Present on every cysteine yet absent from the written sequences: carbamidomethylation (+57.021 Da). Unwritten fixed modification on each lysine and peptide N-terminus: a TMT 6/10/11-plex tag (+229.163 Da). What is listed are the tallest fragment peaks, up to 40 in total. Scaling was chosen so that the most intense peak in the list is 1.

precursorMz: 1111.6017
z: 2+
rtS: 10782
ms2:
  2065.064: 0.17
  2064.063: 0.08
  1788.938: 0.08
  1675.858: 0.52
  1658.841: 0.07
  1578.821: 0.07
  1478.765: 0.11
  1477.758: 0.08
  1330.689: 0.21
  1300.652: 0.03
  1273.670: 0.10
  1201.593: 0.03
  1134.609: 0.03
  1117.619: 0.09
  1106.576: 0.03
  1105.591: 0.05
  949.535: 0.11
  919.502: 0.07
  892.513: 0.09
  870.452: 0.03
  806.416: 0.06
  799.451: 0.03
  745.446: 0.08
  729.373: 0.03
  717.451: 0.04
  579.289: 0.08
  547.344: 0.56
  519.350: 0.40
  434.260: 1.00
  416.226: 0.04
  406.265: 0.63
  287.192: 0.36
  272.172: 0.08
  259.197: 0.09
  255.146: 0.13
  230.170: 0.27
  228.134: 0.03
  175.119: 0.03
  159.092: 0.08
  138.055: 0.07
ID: GFLPTFGPAWINLYGSPR, probability 99%
Mass error: +0.1 ppm
Share of listed intensity explained: 91%
Bond coverage: 14 of 17
Protein: Fer-1-like protein 6 (FER1L6, Q2WGJ9)
Location: 355-372
Protein's organism: Homo sapiens
Order taken from the database: P8-A9, N12-L13, G15-S16
Matched peaks:
159.092	imm W
175.119	y1
228.134	internal-IN
230.170	whole tag
255.146	y2-NH3
259.197	a1
272.172	y2
287.192	b1
406.265	a2
416.226	y4
434.260	b2
519.350	a3
547.344	b3
579.289	y5
717.451	a5
745.446	b5
806.416	y7
892.513	b6
919.502	y8
949.535	b7
1117.619	b9
1273.670	y11
1330.689	y12
1477.758	y13
1478.765	y13 M+1
1578.821	y14
1658.841	y15-NH3
1675.858	y15
1788.938	y16

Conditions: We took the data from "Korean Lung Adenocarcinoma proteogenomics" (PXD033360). The sample under study is from Homo sapiens. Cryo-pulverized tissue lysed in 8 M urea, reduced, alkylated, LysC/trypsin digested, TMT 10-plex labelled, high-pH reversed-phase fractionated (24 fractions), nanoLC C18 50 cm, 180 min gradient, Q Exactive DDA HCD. Sample conditions: material: lung tissue; clinical group: never-smoker lung adenocarcinoma without EGFR or ALK alteration; extract: tryptic peptides, high-pH reversed-phase fraction, global proteome; fraction: 9. The peptides come from proteins digested with trypsin. Precursors were fragmented using HCD; instrument: Q Exactive.